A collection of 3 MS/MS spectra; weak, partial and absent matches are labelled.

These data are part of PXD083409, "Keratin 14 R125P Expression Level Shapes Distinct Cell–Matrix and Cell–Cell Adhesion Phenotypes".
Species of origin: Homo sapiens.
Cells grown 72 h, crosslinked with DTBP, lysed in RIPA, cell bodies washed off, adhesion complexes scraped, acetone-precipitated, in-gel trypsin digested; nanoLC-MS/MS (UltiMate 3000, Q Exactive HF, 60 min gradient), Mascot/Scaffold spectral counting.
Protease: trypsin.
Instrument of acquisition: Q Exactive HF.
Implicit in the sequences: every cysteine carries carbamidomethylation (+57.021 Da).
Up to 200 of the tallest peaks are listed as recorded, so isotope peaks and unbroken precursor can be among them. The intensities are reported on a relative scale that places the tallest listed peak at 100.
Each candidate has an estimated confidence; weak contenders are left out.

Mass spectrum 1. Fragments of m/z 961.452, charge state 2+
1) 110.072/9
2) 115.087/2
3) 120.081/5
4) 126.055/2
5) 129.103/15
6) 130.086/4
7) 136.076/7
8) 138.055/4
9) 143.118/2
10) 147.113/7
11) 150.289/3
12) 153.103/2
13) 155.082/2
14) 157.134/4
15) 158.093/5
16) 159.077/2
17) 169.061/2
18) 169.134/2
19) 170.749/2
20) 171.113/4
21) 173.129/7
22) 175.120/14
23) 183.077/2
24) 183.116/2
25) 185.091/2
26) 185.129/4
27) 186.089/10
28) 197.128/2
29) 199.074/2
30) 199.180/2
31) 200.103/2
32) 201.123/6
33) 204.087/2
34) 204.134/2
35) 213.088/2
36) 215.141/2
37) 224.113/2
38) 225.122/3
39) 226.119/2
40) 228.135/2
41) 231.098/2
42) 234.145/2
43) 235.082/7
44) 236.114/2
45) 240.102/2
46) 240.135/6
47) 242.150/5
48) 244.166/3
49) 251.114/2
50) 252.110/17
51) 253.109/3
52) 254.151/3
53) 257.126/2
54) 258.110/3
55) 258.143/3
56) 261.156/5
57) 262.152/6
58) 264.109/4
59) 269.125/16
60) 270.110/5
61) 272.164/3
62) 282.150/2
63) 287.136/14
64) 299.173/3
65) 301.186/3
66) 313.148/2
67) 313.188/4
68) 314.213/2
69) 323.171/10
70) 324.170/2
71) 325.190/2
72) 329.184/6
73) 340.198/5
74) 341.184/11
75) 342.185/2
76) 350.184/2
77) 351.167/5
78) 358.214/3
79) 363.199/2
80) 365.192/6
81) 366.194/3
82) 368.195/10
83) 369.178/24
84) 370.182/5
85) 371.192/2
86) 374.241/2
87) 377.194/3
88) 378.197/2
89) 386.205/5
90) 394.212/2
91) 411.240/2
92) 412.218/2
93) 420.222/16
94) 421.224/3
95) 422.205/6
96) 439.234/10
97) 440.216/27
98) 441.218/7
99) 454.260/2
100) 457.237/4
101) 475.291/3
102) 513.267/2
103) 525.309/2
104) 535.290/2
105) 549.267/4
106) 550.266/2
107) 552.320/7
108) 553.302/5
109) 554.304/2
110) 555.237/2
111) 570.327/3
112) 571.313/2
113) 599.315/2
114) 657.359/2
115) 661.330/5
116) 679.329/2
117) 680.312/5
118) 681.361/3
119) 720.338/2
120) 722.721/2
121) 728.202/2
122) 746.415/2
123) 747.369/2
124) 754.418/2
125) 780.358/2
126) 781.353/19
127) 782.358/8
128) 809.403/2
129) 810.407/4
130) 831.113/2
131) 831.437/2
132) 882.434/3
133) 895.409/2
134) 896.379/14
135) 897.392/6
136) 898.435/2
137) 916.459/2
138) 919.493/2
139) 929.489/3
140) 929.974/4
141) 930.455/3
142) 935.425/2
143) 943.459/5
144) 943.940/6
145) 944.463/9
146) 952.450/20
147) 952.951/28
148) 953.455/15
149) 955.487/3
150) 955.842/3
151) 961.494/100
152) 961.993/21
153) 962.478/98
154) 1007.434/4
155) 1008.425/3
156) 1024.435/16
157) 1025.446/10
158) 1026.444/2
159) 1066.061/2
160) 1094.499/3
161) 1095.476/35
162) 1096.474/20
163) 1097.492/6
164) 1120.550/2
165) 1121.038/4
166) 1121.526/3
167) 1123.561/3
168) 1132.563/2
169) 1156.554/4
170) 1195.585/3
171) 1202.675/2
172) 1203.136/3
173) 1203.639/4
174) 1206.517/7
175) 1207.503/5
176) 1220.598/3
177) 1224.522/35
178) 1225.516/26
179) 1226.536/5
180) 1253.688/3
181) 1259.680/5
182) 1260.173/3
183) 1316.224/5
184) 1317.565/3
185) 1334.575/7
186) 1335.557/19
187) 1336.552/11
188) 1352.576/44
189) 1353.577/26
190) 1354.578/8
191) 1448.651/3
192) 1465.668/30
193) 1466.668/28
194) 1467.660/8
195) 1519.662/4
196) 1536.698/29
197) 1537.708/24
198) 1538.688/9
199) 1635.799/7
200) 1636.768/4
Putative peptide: QGTVALQEAQDTMQ(deam)GTSR [very strong, 99%]
Chemical formula: C76H128N24O32S; Protein's organism: Homo sapiens; Observed mass: 1920.889 Da
Fragment assignments: 143.118 int VA-CO, 157.134 int AL-CO, 158.093 a2, 159.077 int GT, 169.061 b2-NH3, 171.113 int VA, 173.129 int TV-CO, 175.120 y1, 185.129 int AL, 186.089 b2, 200.103 int AQ, 201.123 int TV, 242.150 int LQ, 254.151 int TVA-H2O, 258.110 int QE, 262.152 y2, 269.125 b3-H2O, 270.110 b3-NH3, 272.164 int TVA, 287.136 b3, 313.188 int ALQ, 329.184 int GTVA, 363.199 y3, 368.195 b4-H2O, 369.178 b4-NH3, 370.182 b4-NH3 iso1, 371.192 int LQE, 386.205 b4, 420.222 y4, 421.224 y4 iso1, 439.234 b5-H2O, 440.216 b5-NH3, 441.218 b5-NH3 iso1, 457.237 b5, 549.267 y5, 550.266 y5 iso1, 552.320 b6-H2O, 553.302 b6-NH3, 554.304 b6-NH3 iso1, 570.327 b6, 680.312 y6, 681.361 b7-NH3, 781.353 y7, 782.358 y7 iso1, 810.407 b8-NH3, 896.379 y8, 952.450 precursor-H2O++, 952.951 precursor-NH3++, 953.455 precursor-NH3++ iso1, 1024.435 y9, 1025.446 y9 iso1, 1026.444 y9 iso2, 1095.476 y10, 1096.474 y10 iso1, 1206.517 y11-H2O, 1207.503 y11-NH3, 1224.522 y11, 1225.516 y11 iso1, 1334.575 y12-H2O, 1335.557 y12-NH3, 1336.552 y12-NH3 iso1, 1352.576 y12, 1353.577 y12 iso1, 1354.578 y12 iso2, 1448.651 y13-NH3, 1465.668 y13, 1466.668 y13 iso1, 1467.660 y13 iso2, 1519.662 y14-NH3, 1536.698 y14, 1537.708 y14 iso1

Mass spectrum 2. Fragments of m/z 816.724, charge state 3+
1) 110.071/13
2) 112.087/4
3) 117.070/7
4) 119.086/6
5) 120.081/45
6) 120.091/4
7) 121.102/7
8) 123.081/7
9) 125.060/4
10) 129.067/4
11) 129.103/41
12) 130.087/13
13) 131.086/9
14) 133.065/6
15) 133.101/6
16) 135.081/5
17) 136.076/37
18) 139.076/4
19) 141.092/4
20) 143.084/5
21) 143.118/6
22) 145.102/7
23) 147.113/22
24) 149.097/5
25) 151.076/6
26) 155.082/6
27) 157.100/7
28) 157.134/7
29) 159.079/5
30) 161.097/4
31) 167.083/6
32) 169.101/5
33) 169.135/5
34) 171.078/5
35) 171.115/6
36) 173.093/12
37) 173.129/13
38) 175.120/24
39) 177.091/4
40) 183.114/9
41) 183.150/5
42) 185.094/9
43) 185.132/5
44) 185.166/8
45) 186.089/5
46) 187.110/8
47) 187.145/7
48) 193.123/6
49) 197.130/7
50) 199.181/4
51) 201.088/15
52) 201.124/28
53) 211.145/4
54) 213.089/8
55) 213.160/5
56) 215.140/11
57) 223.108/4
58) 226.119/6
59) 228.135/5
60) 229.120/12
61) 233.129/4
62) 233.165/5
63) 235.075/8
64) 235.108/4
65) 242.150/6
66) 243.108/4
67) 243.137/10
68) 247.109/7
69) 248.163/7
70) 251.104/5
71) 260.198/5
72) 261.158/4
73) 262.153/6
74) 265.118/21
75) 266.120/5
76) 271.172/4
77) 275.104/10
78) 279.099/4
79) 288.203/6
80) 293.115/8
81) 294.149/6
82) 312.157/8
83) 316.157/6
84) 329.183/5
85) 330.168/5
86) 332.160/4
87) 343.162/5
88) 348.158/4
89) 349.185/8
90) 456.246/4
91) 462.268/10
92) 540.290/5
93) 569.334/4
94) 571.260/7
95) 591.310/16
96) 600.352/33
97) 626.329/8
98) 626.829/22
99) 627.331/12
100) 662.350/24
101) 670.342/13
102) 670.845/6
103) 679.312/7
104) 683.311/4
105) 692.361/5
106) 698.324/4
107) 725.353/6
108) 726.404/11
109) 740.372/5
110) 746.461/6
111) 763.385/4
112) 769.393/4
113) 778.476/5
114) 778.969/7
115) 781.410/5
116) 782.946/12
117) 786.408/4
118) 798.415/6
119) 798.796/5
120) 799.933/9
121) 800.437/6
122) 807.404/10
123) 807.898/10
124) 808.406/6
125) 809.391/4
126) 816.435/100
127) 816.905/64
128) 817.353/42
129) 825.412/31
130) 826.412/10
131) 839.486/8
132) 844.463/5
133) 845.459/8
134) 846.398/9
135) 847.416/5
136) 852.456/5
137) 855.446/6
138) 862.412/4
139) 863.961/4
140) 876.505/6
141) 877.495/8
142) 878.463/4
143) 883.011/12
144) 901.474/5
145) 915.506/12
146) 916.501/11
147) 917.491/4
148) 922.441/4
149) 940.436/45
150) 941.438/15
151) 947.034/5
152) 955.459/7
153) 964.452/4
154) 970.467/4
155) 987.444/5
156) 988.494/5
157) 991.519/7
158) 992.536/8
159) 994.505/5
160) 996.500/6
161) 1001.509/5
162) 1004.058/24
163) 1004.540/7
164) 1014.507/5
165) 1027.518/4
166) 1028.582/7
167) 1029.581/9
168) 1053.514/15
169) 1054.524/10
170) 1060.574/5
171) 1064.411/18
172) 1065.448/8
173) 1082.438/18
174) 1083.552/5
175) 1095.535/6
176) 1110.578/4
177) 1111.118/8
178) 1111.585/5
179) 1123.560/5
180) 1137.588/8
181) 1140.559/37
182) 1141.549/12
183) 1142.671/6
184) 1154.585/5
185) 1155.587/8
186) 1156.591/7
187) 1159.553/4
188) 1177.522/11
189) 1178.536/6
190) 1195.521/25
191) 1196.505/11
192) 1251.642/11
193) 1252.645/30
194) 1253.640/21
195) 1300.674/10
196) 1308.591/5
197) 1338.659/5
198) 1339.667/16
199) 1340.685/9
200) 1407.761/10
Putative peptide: GPP(ox)GP(ox)P(ox)GASGDGSLLSLDYAELSSR [weak, 60%]; alternatively GP(ox)P(ox)GPP(ox)GASGDGSLLSLDYAELSSR [very weak, 15%]
Same sequence; the site is what is uncertain.
Observed mass: 2447.150 Da
Fragment assignments for the first candidate: 112.087 immonium R-NH3, 136.076 immonium Y, 155.082 b2, 175.120 y1, 262.153 y2, 312.157 int ELS-H2O, 330.168 int ELS, 332.160 y3-NH3, 349.185 y3, 462.268 y4, 591.310 y5, 662.350 y6, 679.312 b8, 807.404 y7-H2O, 808.406 y7-H2O iso1, 825.412 y7, 826.412 y7 iso1, 922.441 y8-H2O, 940.436 y8, 941.438 y8 iso1, 1053.514 y9, 1054.524 y9 iso1, 1064.411 b13-H2O, 1082.438 b13, 1140.559 y10, 1177.522 b14-H2O, 1195.521 b14, 1308.591 b15

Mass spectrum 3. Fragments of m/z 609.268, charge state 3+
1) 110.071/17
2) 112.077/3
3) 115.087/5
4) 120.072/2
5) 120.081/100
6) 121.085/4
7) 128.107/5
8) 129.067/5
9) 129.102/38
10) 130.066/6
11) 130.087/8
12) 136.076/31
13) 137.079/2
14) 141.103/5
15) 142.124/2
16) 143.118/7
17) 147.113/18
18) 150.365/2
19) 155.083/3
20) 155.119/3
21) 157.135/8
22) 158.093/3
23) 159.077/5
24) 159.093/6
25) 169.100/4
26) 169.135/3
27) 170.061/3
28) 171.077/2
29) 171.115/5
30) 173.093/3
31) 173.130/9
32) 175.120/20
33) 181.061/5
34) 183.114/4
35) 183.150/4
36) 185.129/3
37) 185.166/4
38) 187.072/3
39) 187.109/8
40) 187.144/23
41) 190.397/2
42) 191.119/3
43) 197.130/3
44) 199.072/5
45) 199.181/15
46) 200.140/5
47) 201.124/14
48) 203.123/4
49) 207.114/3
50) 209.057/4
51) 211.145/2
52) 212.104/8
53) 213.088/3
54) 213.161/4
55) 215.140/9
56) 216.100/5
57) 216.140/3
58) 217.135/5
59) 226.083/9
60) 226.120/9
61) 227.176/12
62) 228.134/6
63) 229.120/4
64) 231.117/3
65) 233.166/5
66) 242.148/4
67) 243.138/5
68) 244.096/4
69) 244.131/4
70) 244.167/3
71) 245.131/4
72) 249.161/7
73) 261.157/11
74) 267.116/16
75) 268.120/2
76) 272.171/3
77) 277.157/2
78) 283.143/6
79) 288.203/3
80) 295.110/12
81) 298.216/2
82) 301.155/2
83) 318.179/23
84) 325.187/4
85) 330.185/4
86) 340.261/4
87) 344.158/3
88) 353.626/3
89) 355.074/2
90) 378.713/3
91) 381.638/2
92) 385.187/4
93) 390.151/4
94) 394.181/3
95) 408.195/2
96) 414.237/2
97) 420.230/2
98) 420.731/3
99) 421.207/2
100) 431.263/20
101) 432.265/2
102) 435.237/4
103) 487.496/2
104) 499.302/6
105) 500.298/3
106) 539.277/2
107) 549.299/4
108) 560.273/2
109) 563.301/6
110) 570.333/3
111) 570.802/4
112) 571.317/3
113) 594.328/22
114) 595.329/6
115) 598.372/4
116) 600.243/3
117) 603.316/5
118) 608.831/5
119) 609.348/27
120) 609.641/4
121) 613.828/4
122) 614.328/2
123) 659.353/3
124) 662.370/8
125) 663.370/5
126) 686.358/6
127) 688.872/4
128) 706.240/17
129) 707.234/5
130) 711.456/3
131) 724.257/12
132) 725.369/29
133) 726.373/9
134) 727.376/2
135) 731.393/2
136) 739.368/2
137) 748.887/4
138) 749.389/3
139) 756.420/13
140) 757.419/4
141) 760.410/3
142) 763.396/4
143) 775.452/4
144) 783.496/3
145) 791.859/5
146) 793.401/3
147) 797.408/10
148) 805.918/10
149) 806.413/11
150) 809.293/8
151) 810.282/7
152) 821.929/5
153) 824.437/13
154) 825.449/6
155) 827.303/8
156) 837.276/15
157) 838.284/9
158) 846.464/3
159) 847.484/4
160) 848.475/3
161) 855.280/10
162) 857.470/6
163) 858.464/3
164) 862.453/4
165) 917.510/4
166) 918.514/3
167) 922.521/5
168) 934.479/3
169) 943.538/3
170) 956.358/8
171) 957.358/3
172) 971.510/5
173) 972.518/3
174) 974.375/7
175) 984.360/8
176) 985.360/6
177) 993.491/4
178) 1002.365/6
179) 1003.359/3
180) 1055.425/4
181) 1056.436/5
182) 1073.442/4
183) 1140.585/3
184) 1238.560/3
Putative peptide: ENGGTENMFVMYLGNK and a sodium ion in place of a proton (+21.982 Da), position not fixed by the fragments [strong, 90%]
Protein's organism: Homo sapiens; Observed mass: 1824.782 Da
Fragment assignments: 120.081 immonium F, 121.085 immonium F iso1, 129.102 y1-H2O, 130.087 y1-NH3, 136.076 immonium Y, 137.079 immonium Y iso1, 143.118 int LG-CO, 147.113 y1, 159.077 int GT, 171.115 int LG, 203.123 int VM-CO, 216.100 a2, 226.083 b2-H2O, 231.117 int VM, 244.096 b2, 244.131 y2-NH3, 249.161 int YL-CO, 261.157 y2, 267.116 int MY-CO, 268.120 int MY-CO iso1, 277.157 int YL, 295.110 int MY, 301.155 y3-NH3, 318.179 y3, 394.181 int VMY, 408.195 int MYL, 414.237 y4-NH3, 431.263 y4, 432.265 y4 iso1, 594.328 y5, 595.329 y5 iso1, 706.240 b7-H2O, 707.234 b7-NH3, 724.257 b7, 725.369 y6, 726.373 y6 iso1, 727.376 y6 iso2, 791.859 y14++, 824.437 y7, 971.510 y8, 972.518 y8 iso1, 974.375 a9, 984.360 b9-H2O, 985.360 b9-H2O iso1, 1002.365 b9